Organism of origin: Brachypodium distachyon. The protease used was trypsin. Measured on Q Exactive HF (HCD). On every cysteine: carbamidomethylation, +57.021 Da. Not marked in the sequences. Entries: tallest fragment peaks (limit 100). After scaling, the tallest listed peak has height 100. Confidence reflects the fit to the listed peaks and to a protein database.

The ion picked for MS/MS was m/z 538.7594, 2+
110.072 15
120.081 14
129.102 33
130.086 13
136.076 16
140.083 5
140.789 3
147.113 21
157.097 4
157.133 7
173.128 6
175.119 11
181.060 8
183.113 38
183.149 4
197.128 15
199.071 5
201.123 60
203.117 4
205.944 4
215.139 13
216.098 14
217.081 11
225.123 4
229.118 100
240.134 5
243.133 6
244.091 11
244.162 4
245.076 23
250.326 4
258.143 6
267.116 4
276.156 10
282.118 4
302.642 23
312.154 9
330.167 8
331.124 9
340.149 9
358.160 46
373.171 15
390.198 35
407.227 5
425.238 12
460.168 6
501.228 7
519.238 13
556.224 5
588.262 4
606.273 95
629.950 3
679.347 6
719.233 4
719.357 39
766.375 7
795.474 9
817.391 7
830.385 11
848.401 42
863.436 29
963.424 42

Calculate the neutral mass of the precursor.
That works out to 1075.504 Da: (m/z − 1.00728) × 2.

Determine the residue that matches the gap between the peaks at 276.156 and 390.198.
Gap of 114.042 observed, consistent with residue mass 114.043 for asparagine (N).

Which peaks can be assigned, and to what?
229.118 [b2]; 606.273 [y5]; 201.123 [a2]; 358.160 [b3]; 963.424 [y8]; 848.401 [y7]; 719.357 [y6]; 390.198 [y3]; 129.102 [y1-18]; 245.076 [DE internal]; 147.113 [y1]; 373.171 [y3-17]; 216.098 [EN-28 internal]; 519.238 [y4]; 130.086 [y1-17]; 215.139 [EI-28 internal]; 830.385 [y7-18]; 244.091 [EN internal]; 217.081 [SE internal]; 276.156 [y2]; 331.124 [SEN internal]; 340.149 [b3-18]; 330.167 [a3]; 501.228 [y4-18]; 460.168 [SENE internal]; 258.143 [y2-18]; 243.133 [EI internal]; 199.071 [SE-18 internal]; 588.262 [y5-18]; 225.123 [EI-18 internal]

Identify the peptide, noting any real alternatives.
LDEISENEK
Estimated probability: 99%
Other candidates: none

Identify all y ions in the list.
y1, y2, y3, y4, y5, y6, y7 and y8.

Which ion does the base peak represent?
m/z 229.118 = b2; the first 2 residues (LD), charge 1+.

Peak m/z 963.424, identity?
m/z 963.424 is labelled y8, which refers to the last 8 residues (DEISENEK), charge 1+.

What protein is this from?
UTP--glucose-1-phosphate uridylyltransferase (LOC100830469, I1ISL8), residues 24 to 32.